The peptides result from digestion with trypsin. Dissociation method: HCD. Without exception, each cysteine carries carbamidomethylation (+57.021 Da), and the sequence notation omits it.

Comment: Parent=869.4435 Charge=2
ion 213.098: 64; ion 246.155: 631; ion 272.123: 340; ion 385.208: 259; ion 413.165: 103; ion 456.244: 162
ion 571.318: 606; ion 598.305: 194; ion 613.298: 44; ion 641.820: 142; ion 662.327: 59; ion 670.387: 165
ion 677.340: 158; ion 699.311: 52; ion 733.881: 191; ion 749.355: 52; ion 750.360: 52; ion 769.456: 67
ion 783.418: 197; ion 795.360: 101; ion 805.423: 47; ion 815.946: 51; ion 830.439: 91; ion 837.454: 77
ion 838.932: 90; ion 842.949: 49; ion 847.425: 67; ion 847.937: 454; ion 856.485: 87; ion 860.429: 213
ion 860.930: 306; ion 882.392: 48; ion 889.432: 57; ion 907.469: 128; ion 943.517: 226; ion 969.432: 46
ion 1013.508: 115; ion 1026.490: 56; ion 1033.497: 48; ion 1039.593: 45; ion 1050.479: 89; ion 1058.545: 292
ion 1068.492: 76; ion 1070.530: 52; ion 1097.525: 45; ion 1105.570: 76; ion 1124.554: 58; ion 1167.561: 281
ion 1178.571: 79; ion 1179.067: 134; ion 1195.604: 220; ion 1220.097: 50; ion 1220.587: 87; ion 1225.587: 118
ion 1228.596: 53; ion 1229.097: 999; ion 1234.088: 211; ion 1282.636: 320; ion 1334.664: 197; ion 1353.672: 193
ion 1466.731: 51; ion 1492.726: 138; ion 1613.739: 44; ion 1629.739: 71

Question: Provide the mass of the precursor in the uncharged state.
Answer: 1736.872 Da. Working: subtract the proton mass 1.00728 from the m/z, then multiply by 2.

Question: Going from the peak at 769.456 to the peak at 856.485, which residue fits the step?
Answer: A gap of 87.029 fits serine (S), residue mass 87.032.

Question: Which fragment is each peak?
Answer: 246.16 is y2+ | 272.12 is b2+ | 385.21 is b3+ | 456.24 is b4+ | 571.32 is y5+ | 598.31 is y11++ | 641.82 is y12++ | 662.33 is b6-H2O+ | 670.39 is y6+ | 677.34 is y13++ | 733.88 is y14++ | 769.46 is y7+ | 783.42 is y15++ | 795.36 is b7+ | 856.49 is y8+ | 860.43 is precursor-H2O++ | 860.93 is precursor-NH3++ | 882.39 is b8+ | 943.52 is y9+ | 969.43 is b9+ | 1050.48 is b10-H2O+ | 1058.55 is y10+ | 1068.49 is b10+ | 1167.56 is b11+ | 1178.57 is y11-NH3+ | 1195.60 is y11+ | 1282.64 is y12+ | 1353.67 is y13+ | 1492.73 is b14+

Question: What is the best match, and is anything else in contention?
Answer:
  [Carbamyl]-EVLASHDSSVVPLDAR, very high